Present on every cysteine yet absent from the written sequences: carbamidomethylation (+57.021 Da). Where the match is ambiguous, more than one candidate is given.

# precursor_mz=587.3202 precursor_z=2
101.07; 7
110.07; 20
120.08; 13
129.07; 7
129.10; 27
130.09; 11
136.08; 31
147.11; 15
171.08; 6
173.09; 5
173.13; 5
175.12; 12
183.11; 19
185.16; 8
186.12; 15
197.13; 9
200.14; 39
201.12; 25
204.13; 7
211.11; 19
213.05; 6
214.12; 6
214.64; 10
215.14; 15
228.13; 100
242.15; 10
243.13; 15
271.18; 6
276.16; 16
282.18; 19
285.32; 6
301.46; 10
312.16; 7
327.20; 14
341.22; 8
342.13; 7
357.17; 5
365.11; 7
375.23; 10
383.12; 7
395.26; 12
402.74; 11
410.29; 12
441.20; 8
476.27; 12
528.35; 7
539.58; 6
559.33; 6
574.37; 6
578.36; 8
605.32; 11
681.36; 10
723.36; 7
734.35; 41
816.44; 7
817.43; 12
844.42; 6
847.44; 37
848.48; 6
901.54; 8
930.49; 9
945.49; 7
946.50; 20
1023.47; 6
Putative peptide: LNVIEETVEK (very strong)
Mods: none; Molecular formula: C51H88N12O19; Theoretical neutral mass: 1172.6289 Da; Precursor error: -2.6 ppm; Bond coverage: 8 of 9; Measured neutral mass: 1172.626 Da; Stretches of unproven order: L1-N2
Interpreted peaks: b2 = 228.13, y6 = 734.35, a2 = 200.14, y7 = 847.44, y1-H2O = 129.10, TV internal = 201.12, y8 = 946.50, b2-NH3 = 211.11, TV-H2O internal = 183.11, y2 = 276.16, y1 = 147.11, NV-CO internal = 186.12, IE-CO internal = 215.14, IE internal = 243.13, b3 = 327.20, y4 = 476.27, y1-NH3 = 130.09, y5 = 605.32, b6-NH3 = 681.36, y3 = 375.23, NV internal = 214.12, TV-CO internal = 173.13

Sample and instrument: The sample was prepared from Sus scrofa domesticus. The proteins had been digested by trypsin. The mass spectrometer used was Q Exactive HF, with HCD as the fragmentation method.